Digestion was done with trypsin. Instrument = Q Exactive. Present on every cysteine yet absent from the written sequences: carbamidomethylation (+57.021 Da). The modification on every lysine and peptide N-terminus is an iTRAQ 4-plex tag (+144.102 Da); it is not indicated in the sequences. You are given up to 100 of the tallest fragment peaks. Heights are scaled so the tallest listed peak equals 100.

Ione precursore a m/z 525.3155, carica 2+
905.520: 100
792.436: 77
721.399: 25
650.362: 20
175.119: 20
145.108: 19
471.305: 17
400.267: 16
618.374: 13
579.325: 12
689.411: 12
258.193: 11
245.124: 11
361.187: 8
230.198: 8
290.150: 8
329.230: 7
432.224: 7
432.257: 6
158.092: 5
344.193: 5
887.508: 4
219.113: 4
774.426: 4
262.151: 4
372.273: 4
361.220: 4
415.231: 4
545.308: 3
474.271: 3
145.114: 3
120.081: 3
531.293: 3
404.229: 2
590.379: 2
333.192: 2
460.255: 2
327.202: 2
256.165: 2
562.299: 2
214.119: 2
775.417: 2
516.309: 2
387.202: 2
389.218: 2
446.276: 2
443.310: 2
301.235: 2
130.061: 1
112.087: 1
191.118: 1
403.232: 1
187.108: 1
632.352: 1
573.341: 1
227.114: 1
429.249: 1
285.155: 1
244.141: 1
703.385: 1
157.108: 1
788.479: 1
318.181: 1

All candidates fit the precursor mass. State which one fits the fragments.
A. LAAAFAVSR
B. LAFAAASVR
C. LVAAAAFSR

Choice A, LAAAFAVSR.

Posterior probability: 99%
Fragment annotation:
- y8, 792.436
- y7, 721.399
- y6, 650.362
- y1, 175.119
- intact tag, 145.108
- b4, 471.305
- b3, 400.267
- b5, 618.374
- y5, 579.325
- b6, 689.411
- b1, 258.193
- y2-NH3, 245.124
- int(AAAF), 361.187
- a1, 230.198
- int(AAF), 290.150
- b2, 329.230
- y4, 432.257
- y1-NH3, 158.092
- y3-NH3, 344.193
- int(AF), 219.113
- y8-H2O, 774.426
- y2, 262.151
- a3, 372.273
- y3, 361.220
- y4-NH3, 415.231
- imm. F, 120.081
- a5, 590.379
- y5-NH3, 562.299
- int(AAA), 214.119
- y8-NH3, 775.417
- parent-H2O²⁺, 516.309
- int(AFAV), 389.218
- a4, 443.310
- a2, 301.235
- imm. R-NH3, 112.087
- int(AF-CO), 191.118
- int(VS), 187.108
- y6-H2O, 632.352
- y2-H2O, 244.141
- y7-H2O, 703.385
- y1-H2O, 157.108
- b7, 788.479
- int(FAV), 318.181